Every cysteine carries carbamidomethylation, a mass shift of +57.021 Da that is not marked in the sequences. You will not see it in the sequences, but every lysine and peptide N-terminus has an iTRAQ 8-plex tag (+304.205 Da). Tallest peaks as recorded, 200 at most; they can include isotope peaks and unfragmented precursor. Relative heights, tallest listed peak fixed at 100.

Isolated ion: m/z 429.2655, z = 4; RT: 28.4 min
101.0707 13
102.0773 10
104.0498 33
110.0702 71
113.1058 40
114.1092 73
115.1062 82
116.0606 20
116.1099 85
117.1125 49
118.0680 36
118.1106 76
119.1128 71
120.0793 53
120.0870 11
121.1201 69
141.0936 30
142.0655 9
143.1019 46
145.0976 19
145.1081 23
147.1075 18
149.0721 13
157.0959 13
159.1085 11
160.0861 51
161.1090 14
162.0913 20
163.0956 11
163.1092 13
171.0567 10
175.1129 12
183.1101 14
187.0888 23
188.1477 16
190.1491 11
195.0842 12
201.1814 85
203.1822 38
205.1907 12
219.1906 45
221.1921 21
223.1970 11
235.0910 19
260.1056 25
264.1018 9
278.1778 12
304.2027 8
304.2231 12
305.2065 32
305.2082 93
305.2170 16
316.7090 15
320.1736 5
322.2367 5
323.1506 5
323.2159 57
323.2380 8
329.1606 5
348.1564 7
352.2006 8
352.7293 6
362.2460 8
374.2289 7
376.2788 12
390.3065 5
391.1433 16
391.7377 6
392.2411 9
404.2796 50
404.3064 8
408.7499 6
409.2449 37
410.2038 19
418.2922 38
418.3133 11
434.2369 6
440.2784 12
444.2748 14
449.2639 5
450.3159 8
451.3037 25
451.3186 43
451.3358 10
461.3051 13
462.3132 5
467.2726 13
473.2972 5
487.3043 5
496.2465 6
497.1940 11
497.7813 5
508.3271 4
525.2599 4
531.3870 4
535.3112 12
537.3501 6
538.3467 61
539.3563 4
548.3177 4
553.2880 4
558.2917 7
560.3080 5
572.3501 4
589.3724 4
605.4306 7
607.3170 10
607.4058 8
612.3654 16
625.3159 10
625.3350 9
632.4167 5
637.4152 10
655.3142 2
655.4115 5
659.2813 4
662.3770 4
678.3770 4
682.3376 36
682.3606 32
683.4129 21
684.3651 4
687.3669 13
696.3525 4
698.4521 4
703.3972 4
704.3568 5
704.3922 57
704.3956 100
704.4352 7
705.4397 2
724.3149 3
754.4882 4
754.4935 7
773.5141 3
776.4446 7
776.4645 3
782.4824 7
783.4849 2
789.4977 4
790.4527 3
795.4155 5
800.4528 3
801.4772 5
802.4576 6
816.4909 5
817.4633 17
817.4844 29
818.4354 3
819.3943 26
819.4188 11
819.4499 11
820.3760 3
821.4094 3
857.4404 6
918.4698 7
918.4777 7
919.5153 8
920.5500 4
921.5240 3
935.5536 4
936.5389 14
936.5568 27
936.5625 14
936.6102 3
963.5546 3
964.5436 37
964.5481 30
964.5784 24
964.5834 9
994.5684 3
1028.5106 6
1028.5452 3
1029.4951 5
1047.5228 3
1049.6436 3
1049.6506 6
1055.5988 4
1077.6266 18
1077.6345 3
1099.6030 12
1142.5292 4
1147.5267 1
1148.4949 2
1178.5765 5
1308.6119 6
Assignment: RQDLFIVSK
Confidence: 99%
Competing matches: none
Modifications: only the fixed ones
Calculated monoisotopic mass: 1713.0399 Da
Matched intensity: 31%
Bonds covered: 8 of 8
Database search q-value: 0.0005
Source protein: Aldo-keto reductase family 1 member B1 (Akr1b1, P45376)
Residues: 70-78
Taxon: Mus musculus
Residues the ladder does not order: none
Assigned peaks:
704.3956  b3
116.1099  reporter
115.1062  reporter
118.1106  reporter
114.1092  reporter
119.1128  reporter
121.1201  reporter
538.3467  y2
117.1125  reporter
451.3186  y1
113.1058  reporter
409.2449  b4²⁺
964.5481  b5
817.4844  b4
936.5568  a5
1077.6266  b6
687.3669  b3-NH3
101.0707  imm. Q
461.3051  b1
440.2784  y5-H2O²⁺
637.4152  y3
572.3501  b2-NH3
589.3724  b2
800.4528  b4-NH3

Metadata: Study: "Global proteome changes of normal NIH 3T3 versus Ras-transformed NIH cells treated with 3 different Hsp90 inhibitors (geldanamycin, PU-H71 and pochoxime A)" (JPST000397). Taxonomy: Mus musculus. The sample: material: cultured fibroblast cells; time: 24 h treatment; medium: DMEM with 10% fetal bovine serum; mixed in run: normal NIH-3T3 and Ras-transformed NIH-3T3 cells treated with vehicle (DMSO), geldanamycin, PU-H71 or pochoxime A. Proteolysis: trypsin. Note that the instrument was TripleTOF 5600.